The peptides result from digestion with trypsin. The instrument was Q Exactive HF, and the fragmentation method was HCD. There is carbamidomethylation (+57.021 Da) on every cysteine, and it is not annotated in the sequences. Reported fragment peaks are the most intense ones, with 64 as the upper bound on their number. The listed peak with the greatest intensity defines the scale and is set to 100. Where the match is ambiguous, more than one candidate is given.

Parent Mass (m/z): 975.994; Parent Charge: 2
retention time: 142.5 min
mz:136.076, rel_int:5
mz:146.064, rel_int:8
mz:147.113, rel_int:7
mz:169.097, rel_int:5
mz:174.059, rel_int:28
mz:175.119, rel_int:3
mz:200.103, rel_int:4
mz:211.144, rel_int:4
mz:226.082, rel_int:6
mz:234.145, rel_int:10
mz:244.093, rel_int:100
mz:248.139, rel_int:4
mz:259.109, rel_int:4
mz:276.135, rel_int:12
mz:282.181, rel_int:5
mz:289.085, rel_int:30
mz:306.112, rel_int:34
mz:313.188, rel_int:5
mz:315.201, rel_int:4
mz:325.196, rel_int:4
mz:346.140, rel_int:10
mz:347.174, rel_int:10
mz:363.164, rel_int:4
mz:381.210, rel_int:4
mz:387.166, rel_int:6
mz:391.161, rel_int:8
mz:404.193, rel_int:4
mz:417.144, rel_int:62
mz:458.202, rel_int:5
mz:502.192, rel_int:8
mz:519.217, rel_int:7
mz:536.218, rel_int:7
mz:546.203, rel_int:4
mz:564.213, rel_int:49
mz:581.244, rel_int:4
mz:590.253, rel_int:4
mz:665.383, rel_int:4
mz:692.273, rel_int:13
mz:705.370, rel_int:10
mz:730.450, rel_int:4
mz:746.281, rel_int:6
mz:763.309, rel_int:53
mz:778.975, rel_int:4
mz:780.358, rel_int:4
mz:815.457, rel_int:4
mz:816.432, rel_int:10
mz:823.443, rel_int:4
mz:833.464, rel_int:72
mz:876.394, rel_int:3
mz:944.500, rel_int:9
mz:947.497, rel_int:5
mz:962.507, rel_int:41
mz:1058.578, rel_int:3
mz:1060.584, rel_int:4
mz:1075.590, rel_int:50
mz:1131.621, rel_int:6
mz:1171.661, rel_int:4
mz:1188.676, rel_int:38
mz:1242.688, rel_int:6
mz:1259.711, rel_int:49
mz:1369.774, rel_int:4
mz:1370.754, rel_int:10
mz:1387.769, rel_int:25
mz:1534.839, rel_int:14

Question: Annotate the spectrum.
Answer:
147.113  y1 +K
234.145  y2 +S
381.210  y3 +F
833.464  y7
962.507  y8 +E
1075.590  y9 +I
1188.676  y10 +L
1259.711  y11 +A
1387.769  y12 +Q
1534.839  y13 +F
174.059  b1 +(ac)-M
289.085  b2 +D
417.144  b3 +Q
564.213  b4 +F
692.273  b5 +Q
763.309  b6 +A
876.394  b7 +L
815.457  y7-H2O
816.432  y7-NH3
944.500  y8-H2O
1242.688  y11-NH3
1370.754  y12-NH3
823.443  y14-NH3^2+
546.203  b4-H2O
746.281  b6-NH3
146.064  a1
536.218  a4
169.097  int(PA)
200.103  int(QA)
244.093  int(DQ)
248.139  int(QF-CO)
276.135  int(QF)
313.188  int(QAL)
325.196  int(PAR)
347.174  int(FQA)
391.161  int(DQF)
404.193  int(QFQ)
519.217  int(DQFQ)

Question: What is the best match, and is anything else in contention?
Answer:
- (ac)-MDQFQALIEPARQFSK: secure, 99%

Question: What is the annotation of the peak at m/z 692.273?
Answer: mz=692.273; ion=b5; description=the first 5 residues (MDQFQ), charge 1+

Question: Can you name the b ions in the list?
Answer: b1, b2, b3, b4, b5, b6 and b7.